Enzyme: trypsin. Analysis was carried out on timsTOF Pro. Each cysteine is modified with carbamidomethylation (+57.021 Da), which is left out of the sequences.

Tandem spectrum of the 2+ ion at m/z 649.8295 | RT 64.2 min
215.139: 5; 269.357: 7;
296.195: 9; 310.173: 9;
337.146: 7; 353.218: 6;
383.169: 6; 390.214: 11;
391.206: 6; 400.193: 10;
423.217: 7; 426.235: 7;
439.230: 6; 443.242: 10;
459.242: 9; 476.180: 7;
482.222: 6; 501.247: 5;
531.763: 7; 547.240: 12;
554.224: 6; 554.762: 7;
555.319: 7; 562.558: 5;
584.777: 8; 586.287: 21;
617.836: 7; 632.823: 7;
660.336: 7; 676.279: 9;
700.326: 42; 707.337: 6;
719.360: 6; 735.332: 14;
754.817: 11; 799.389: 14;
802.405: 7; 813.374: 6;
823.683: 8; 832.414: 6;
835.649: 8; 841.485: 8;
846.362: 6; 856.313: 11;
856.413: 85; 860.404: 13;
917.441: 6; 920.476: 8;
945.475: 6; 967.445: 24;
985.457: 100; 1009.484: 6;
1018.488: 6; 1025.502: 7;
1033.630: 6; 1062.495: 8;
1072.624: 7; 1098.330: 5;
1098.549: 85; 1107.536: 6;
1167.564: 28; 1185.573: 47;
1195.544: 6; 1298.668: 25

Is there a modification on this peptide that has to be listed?
None.

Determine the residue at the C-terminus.
Lysine, i.e. K.

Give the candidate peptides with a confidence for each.
LSLEGVNFEYK (confidence 0.99)

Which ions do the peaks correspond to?
296.20 is b3-H2O, 310.17 is y2, 400.19 is y6(2+), 443.24 is b4, 554.22 is int(NFEY), 584.78 is y10-NH3(2+), 586.29 is y4, 700.33 is y5, 799.39 is y6, 856.41 is y7, 967.45 is y8-H2O, 985.46 is y8, 1098.55 is y9, 1167.56 is y10-H2O, 1185.57 is y10

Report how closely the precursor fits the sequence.
From the calculated m/z, 649.8350, an error of -8.4 ppm follows.

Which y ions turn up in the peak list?
y2, y4, y5, y6, y7, y8, y9 and y10.

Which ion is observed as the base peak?
At m/z 985.457 the ion is y8, which denotes the last 8 residues (EGVNFEYK), charge 1+.

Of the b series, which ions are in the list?
b4.